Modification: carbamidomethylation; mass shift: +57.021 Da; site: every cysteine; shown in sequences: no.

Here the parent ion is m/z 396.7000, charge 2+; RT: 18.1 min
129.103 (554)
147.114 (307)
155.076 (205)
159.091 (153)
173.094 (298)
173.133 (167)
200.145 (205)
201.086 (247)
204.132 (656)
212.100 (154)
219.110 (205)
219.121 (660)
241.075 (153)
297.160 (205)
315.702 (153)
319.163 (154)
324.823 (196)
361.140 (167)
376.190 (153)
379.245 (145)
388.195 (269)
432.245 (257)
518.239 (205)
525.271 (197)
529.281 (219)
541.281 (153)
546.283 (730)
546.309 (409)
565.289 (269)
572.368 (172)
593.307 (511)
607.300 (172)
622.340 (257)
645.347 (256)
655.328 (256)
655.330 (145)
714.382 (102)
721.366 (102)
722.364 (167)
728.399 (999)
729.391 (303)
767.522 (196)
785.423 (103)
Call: M(+15.99)VNIDGK 0.99
Monoisotopic mass: 791.3847 Da; Matched intensity: 25%; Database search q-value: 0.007; Taxon: Pan troglodytes; Observed mass: 791.385 Da; Order not shown by the fragments: none
What each peak is: 129.103 is y1-H2O, 147.114 is y1, 204.132 is y2, 319.163 is y3, 432.245 is y4, 546.283 is y5, 645.347 is y6

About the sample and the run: Species in the dataset: Pan troglodytes and Pongo pygmaeus. Experimental condition: material: sperm cells. Proteins were subjected to digestion with trypsin. Measurements were performed with Orbitrap Fusion as the instrument.